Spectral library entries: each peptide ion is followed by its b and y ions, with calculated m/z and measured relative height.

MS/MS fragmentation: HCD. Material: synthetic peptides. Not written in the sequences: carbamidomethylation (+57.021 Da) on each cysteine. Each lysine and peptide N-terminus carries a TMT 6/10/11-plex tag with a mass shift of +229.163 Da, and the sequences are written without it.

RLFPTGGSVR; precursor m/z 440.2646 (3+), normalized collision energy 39
175.119 Th / 100 "y1",
193.639 Th / 81 "b1++",
209.624 Th / 1 "y4++",
250.181 Th / 19 "b2++",
274.187 Th / 7 "y2",
323.716 Th / 25 "b3++",
337.185 Th / 19 "y7++",
361.219 Th / 6 "y3",
372.242 Th / 15 "b4++",
386.271 Th / 14 "b1",
410.719 Th / 1 "y8++",
418.241 Th / 15 "y4",
422.766 Th / 8 "b5++",
451.276 Th / 13 "b6++",
475.262 Th / 86 "y5",
479.787 Th / 44 "b7++",
499.355 Th / 4 "b2",
523.303 Th / 44 "b8++",
572.837 Th / 8 "b9++",
576.310 Th / 61 "y6",
646.424 Th / 6 "b3",
673.363 Th / 46 "y7",
820.431 Th / 7 "y8",
933.515 Th / 5 "y9",
958.567 Th / 3 "b7",
1045.599 Th / 3 "b8"

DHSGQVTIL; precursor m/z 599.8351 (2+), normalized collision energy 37
132.102 Th / 1 "y1",
245.186 Th / 5 "y2",
313.658 Th / 8 "b4++",
345.197 Th / 5 "b1",
377.688 Th / 100 "b5++",
427.222 Th / 21 "b6++",
477.746 Th / 8 "b7++",
482.256 Th / 13 "b2",
534.288 Th / 1 "b8++",
569.288 Th / 7 "b3",
626.310 Th / 15 "b4",
754.368 Th / 23 "b5",
853.437 Th / 6 "b6",
954.484 Th / 3 "b7"

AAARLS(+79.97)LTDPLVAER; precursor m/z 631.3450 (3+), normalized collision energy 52
175.119 Th / 100 "y1",
300.195 Th / 49 "b4++",
301.207 Th / 36 "b1",
304.162 Th / 9 "y2",
356.737 Th / 3 "b5++",
372.244 Th / 55 "b2",
375.199 Th / 16 "y3",
443.282 Th / 43 "b3",
474.267 Th / 15 "y4",
587.351 Th / 9 "y5",
599.383 Th / 3 "b4",
684.404 Th / 80 "y6",
712.467 Th / 2 "b5",
900.479 Th / 1 "y8"